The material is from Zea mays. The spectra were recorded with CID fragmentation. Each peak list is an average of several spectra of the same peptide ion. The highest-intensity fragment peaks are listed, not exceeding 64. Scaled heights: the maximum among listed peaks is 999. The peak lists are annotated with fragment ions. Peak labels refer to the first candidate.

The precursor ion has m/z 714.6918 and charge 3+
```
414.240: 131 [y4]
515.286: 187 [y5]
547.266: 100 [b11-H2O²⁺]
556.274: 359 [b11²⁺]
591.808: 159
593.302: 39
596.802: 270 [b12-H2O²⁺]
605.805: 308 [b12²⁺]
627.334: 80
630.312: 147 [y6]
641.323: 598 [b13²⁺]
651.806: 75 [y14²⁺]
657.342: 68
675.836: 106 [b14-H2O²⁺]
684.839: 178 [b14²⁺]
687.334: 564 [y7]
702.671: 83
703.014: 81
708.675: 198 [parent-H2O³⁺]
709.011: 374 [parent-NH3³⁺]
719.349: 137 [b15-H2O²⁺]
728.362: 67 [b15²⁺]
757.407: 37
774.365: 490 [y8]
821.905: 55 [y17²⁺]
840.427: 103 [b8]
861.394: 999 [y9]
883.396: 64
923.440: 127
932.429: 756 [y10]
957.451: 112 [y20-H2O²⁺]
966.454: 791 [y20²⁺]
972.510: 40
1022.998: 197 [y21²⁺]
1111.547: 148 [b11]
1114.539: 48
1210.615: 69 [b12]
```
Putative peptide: PISAMRPSPSSVASSGDTAAPR
Confidence in the match: 0.99
PTMs: none
Molecular formula: C88H148N28O32S
Monoisotopic mass: 2141.0535 Da
Bond coverage: 12 of 21
Residues whose order the peaks leave open: S3-M5, R6-S8, P9-S11, A19-R22